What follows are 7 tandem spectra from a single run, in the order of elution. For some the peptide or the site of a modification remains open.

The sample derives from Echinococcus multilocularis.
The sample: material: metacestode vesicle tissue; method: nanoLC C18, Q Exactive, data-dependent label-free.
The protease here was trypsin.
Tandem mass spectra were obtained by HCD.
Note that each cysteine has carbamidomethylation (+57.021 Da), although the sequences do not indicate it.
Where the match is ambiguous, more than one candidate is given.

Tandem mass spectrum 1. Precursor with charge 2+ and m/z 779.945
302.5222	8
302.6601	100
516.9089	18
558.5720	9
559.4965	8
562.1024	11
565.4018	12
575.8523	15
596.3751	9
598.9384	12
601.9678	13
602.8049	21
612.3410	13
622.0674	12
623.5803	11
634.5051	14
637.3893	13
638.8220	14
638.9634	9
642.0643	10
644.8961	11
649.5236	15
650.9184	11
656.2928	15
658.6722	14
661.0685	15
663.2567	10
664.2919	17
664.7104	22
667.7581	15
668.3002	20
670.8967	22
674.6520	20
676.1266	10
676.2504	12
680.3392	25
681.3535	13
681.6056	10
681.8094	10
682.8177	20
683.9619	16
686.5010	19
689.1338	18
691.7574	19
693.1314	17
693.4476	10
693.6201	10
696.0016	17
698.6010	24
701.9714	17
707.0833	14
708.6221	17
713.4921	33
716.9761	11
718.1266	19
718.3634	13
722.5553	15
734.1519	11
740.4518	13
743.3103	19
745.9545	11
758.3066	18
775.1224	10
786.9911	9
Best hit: AKM[Oxidation]ASNVQRGLVLR (0.50)
Matched peaks:
y6 713.49
b7 718.36

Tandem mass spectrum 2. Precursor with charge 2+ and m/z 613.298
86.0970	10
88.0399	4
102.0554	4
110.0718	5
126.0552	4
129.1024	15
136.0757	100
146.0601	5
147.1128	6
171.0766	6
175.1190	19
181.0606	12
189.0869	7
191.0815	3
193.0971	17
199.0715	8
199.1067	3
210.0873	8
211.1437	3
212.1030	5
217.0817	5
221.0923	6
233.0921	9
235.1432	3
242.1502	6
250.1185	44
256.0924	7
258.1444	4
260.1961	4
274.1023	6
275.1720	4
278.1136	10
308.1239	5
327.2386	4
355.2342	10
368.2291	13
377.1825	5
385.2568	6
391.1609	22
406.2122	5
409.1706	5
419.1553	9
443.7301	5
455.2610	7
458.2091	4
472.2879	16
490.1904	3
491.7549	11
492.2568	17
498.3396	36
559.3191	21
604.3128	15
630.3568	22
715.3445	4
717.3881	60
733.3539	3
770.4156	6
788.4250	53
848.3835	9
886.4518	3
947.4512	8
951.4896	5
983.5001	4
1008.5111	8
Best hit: ESGYASASPLSR as its M+1 isotope (0.90)
Modifications: none; Order taken from the database: E1-S2, P9-S11
Matched peaks:
y1 +R 175.12
y4 +PLS 472.29
y5 +S 559.32
y6 +A 630.36
y7 +S 717.39
y8 +A 788.43
y9 +Y 951.49
y10 +G 1008.51
b2 +ES 217.08
b3 +G 274.10
y4-NH3 455.26
y8-H2O 770.42
b2-H2O 199.07
b3-H2O 256.09
b4-H2O 419.16
b5-H2O 490.19
a1 102.06
a2 189.09
int(GY-CO) 193.10
int(PL) 211.14
int(GY) 221.09
int(SGY) 308.12
imm(L/I) 86.10
imm(Y) 136.08
Another precursor seems to contribute: NYVDEPTMQK (2+, m/z 612.78): y1 147.11, y2 275.17, b2 278.11, b3 377.18, y3 406.21, y5 604.31, y6 733.35, y7 848.38, y8 947.45

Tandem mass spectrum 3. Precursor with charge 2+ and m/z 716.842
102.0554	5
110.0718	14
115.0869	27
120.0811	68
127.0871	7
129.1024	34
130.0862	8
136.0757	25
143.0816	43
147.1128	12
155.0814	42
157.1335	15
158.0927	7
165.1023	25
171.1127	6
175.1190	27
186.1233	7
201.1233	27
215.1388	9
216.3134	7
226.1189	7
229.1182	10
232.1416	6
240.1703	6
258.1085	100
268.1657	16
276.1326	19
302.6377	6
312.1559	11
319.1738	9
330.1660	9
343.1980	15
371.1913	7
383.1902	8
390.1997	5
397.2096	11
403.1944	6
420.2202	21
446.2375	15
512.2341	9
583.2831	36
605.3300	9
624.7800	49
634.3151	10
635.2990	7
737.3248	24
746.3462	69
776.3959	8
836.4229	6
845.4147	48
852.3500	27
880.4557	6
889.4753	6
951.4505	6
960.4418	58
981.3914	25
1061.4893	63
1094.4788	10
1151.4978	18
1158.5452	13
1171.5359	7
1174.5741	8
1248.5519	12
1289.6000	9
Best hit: AADLTDVYYTSGR as its M+1 isotope (0.90)
Modifications: none; Order taken from the database: none
Matched peaks:
y1 +R 175.12
y2 +G 232.14
y3 +S 319.17
y4 +T 420.22
y5 +Y 583.28
y6 +Y 746.35
y7 +V 845.41
y8 +D 960.44
y9 +T 1061.49
y10 +L 1174.57
y11 +D 1289.60
b2 +AA 143.08
b3 +D 258.11
b4 +L 371.19
y1-NH3 158.09
y4-NH3 403.19
a2 115.09
a4 343.20
int(DL-CO) 201.12
int(LT) 215.14
int(DL) 229.12
int(DLT-H2O) 312.16
int(DLT) 330.17
imm(Y) 136.08

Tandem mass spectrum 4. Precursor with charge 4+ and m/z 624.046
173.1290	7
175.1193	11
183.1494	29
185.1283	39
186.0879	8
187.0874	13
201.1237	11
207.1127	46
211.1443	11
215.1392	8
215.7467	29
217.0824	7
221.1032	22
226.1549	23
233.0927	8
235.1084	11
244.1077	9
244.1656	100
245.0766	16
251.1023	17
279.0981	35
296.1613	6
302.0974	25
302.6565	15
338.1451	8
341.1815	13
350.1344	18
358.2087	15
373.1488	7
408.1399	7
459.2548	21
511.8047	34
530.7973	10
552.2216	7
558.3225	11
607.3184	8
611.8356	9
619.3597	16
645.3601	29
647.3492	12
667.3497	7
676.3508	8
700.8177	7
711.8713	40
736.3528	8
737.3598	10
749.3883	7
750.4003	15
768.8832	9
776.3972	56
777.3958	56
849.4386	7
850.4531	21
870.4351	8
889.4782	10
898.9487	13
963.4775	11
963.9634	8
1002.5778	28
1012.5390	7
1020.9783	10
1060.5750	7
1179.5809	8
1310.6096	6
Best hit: not identified

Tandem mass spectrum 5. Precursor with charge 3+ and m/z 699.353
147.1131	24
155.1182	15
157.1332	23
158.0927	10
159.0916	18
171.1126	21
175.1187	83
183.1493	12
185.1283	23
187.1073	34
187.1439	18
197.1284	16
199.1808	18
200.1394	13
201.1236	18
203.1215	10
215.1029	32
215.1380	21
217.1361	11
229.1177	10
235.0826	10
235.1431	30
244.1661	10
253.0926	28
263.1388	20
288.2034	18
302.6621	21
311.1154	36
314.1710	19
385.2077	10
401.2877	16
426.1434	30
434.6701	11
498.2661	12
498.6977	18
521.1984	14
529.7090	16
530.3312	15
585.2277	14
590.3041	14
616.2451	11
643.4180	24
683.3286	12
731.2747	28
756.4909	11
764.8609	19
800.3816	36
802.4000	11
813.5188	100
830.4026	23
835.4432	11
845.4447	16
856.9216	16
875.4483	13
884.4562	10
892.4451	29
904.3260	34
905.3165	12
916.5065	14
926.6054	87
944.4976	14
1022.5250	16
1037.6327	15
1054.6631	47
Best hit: no peptide assigned

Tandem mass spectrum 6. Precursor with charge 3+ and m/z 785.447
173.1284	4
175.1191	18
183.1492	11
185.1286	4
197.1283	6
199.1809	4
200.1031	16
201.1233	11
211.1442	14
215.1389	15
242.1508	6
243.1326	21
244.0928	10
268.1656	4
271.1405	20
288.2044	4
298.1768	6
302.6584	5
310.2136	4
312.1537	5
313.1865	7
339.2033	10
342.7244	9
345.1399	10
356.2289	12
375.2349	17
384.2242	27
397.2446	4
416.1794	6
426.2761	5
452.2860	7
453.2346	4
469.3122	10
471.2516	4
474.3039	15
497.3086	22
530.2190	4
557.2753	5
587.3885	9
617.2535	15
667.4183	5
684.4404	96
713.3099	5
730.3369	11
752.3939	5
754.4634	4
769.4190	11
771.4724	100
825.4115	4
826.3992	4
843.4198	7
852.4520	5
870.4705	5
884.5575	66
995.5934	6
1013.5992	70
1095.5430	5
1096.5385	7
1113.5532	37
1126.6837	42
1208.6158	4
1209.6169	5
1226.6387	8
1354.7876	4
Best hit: unidentified

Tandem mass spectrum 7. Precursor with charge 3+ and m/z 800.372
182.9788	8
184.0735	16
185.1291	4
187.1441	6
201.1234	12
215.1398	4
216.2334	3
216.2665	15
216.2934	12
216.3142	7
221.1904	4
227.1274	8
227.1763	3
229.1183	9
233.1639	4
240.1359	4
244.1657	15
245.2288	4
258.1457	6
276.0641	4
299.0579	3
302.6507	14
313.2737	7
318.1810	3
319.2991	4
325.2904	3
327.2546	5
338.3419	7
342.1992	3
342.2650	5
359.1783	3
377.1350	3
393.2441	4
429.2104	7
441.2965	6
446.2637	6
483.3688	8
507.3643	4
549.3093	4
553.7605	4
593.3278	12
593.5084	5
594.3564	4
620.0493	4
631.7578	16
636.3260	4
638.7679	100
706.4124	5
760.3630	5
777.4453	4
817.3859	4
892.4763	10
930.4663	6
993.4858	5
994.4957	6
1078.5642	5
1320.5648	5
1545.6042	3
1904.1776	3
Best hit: no confident match